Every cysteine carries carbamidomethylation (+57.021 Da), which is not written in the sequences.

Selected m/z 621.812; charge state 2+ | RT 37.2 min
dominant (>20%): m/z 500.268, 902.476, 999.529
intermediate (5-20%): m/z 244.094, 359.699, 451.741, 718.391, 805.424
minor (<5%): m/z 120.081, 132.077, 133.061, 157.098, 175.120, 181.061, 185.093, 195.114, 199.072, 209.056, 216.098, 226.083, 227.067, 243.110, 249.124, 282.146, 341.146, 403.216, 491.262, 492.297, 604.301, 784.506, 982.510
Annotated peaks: [(175.12, "y1"), (492.30, "y4"), (718.39, "y6"), (359.70, "y6^2"), (805.42, "y7"), (403.22, "y7^2"), (902.48, "y8"), (451.74, "y8^2"), (999.53, "y9"), (500.27, "y9^2"), (244.09, "b2"), (341.15, "b3"), (982.51, "y9-17"), (491.26, "y9-18^2"), (226.08, "b2-18"), (227.07, "b2-17"), (216.10, "a2"), (157.10, "internal-PS-28"), (185.09, "internal-PS"), (195.11, "internal-PP"), (282.15, "internal-PPS"), (120.08, "imm(F)")]
Best match: N[Deamidated]QPPSPEFVAR 60% / NQ[Deamidated]PPSPEFVAR 35%
Source protein: Guanidino acid hydrolase, mitochondrial (AGMAT, Q9BSE5)
Position in protein: 42-52
Observed mass: 1241.609 Da

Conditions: The material is from Homo sapiens. Enzymatic digestion was performed using trypsin. Fragmentation method: HCD.